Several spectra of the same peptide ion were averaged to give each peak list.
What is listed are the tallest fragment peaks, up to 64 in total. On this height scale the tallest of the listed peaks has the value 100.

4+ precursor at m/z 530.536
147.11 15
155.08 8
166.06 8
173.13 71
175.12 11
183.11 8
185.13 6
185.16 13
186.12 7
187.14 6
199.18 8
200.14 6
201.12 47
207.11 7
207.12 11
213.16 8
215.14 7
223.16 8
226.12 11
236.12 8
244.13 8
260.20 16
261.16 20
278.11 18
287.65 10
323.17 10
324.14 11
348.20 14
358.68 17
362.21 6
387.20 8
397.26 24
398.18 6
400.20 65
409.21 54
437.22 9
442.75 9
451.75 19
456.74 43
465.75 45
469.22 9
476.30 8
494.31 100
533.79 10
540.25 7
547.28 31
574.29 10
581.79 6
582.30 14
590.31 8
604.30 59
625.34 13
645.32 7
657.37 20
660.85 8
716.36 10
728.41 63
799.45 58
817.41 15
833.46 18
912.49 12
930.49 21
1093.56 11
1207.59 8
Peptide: HWLHAATLYNIAAYPHLK, probability 0.99
Modified residues: none
Calculated monoisotopic mass: 2118.1163 Da
Backbone bonds with an ion: 15 of 17
Source protein: Esterase FrsA (frsA, P04335)
Organism: Escherichia coli
Residues the ladder does not order: H1-W2, L3-H4
Fragment annotation:
147.11 15 y1
155.08 8 unassigned
166.06 8 unassigned
173.13 71 unassigned
175.12 11 unassigned
183.11 8 unassigned
185.13 6 int IA
185.16 13 unassigned
186.12 7 unassigned
187.14 6 int TL-CO
199.18 8 unassigned
200.14 6 unassigned
201.12 47 unassigned
207.11 7 unassigned
207.12 11 unassigned
213.16 8 unassigned
215.14 7 int TL
223.16 8 unassigned
226.12 11 int AAT-H2O
236.12 8 unassigned
244.13 8 int AAT
260.20 16 y2
261.16 20 unassigned
278.11 18 int YN
287.65 10 b4²⁺
323.17 10 b5²⁺
324.14 11 b2
348.20 14 int PHL
358.68 17 b6²⁺
362.21 6 unassigned
387.20 8 unassigned
397.26 24 y3
398.18 6 int YPH
400.20 65 b7-H2O²⁺
409.21 54 b7²⁺
437.22 9 int WLH
442.75 9 unassigned
451.75 19 unassigned
456.74 43 b8-H2O²⁺
465.75 45 b8²⁺
469.22 9 int AYPH
476.30 8 y4-H2O
494.31 100 y4
533.79 10 unassigned
540.25 7 unassigned
547.28 31 b9²⁺
574.29 10 b4
581.79 6 unassigned
582.30 14 unassigned
590.31 8 unassigned
604.30 59 b10²⁺
625.34 13 unassigned
645.32 7 unassigned
657.37 20 y5
660.85 8 b11²⁺
716.36 10 b6
728.41 63 y6
799.45 58 y7
817.41 15 b7
833.46 18 unassigned
912.49 12 b8-H2O
930.49 21 b8
1093.56 11 b9
1207.59 8 b10

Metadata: This sample is of Escherichia coli origin. Note that fragmentation was by HCD.